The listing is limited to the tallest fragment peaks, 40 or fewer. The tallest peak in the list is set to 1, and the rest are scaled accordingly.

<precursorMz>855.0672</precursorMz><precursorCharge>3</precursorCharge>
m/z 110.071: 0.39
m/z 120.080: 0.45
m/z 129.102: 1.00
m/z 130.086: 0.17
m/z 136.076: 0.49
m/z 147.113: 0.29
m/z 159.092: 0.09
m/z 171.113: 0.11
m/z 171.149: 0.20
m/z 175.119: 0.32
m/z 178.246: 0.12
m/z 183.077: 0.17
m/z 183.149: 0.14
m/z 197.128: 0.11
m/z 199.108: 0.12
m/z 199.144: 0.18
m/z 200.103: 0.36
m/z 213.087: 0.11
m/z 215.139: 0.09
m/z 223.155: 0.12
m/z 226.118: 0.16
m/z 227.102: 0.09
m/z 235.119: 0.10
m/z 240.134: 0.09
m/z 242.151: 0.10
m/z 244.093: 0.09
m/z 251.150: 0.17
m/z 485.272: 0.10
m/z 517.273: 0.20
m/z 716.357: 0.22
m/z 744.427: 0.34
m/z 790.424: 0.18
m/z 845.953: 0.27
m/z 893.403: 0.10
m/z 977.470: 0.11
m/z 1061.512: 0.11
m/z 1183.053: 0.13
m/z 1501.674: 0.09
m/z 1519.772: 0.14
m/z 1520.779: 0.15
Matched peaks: 147.113 y1+ +K; 744.427 y7+; 1061.512 y10+ +DSD; 1501.674 y13+ +NYY; 893.403 y15++ +HF; 200.103 b2+ +AQ; 129.102 y1-H2O+; 130.086 y1-NH3+; 183.077 b2-NH3+; 110.071 immonium H; 120.080 immonium F; 136.076 immonium Y
Proposed peptide: AQVGFFQHFNYYDSDPVKEGSK (confidence 90%)
Formula: C118H163N29O36; Calculated mass: 2562.1816 Da; Error: -0.7 ppm; Matched intensity: 50%; Bond coverage: 6 of 21; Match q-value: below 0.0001

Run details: Biological source: Prevotella intermedia ATCC 25611 = DSM 20706. The enzyme used for digestion was trypsin. Acquisition was done on Orbitrap Fusion Lumos.